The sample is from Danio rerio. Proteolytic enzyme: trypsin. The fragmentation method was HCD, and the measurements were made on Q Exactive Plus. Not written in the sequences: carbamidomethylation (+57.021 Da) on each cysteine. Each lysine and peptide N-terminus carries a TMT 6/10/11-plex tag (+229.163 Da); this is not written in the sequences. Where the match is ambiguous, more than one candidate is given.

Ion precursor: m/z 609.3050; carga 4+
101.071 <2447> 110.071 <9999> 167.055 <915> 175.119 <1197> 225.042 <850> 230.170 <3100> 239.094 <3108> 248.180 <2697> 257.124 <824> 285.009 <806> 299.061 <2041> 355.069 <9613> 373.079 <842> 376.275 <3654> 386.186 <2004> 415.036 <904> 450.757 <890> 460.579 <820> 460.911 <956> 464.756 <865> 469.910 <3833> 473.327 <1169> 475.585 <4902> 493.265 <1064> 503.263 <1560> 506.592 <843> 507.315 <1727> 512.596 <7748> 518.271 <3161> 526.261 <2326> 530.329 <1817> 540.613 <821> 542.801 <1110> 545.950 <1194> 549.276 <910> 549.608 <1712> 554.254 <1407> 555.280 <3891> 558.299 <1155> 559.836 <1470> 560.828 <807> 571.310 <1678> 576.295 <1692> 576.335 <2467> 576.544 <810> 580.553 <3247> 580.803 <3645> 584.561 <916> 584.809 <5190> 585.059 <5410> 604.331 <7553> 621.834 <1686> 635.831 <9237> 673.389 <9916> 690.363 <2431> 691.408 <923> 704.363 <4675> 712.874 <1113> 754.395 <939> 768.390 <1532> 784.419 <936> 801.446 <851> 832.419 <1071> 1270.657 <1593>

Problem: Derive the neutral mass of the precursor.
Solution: Computed: 2433.191 Da. Method: (m/z − 1.00728) × 4.

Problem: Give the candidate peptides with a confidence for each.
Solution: RGELNEGVGEHQQPS(ph)MK
Est. probability: 99%

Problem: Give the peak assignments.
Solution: 376.275 = y1, 507.315 = y2, 386.186 = y4++, 464.756 = b6++, 493.265 = b7++, 542.801 = b8++, 571.310 = b9++, 1270.657 = b10, 635.831 = b10++, 704.363 = b11++, 469.910 = b11+++, 768.390 = b12++, 512.596 = b12+++, 832.419 = b13++, 555.280 = b13+++, 576.335 = y3-H3PO4, 673.389 = y4-H3PO4, 801.446 = y5-H3PO4, 584.809 = p-H3PO4++++, 257.124 = QQ internal, 101.071 = Q immonium, 110.071 = H immonium, 230.170 = whole tag, 585.059 = p-H3PO4++++ isotope